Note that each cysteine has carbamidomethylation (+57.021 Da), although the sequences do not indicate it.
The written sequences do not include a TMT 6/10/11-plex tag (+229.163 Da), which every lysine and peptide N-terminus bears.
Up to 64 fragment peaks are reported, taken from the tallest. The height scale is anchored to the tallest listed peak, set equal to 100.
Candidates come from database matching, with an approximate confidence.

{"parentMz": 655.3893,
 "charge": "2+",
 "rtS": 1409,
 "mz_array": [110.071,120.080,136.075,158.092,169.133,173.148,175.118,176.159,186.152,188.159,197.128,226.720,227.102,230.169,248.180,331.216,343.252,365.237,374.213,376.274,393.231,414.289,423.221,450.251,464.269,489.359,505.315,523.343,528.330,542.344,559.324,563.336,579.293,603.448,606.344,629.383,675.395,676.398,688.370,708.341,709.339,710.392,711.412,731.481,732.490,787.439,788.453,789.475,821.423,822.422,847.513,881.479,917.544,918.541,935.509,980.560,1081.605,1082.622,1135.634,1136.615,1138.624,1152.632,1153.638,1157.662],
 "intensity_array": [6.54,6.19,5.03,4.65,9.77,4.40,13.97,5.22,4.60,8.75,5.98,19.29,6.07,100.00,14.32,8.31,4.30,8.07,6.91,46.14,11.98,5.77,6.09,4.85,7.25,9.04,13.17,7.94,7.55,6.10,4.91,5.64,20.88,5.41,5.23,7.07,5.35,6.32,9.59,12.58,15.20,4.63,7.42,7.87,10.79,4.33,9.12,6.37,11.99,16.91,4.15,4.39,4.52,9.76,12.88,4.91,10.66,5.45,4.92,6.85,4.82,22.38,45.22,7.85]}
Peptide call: YADELIK - likely; or YADEILK - unlikely
Assignments for the first candidate: 376.274 (y1), 489.359 (y2), 731.481 (y4), 917.544 (y6), 393.231 (b1), 464.269 (b2), 579.293 (b3), 708.341 (b4), 821.423 (b5), 365.237 (a1), 136.075 (immonium Y), 230.169 (tag ion)

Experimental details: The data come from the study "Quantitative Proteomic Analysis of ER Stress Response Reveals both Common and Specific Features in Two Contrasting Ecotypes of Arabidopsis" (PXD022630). Origin (species): Arabidopsis thaliana. Sample details: material: whole seedlings. Protease used: trypsin. Instrument = Q Exactive; fragmentation = HCD.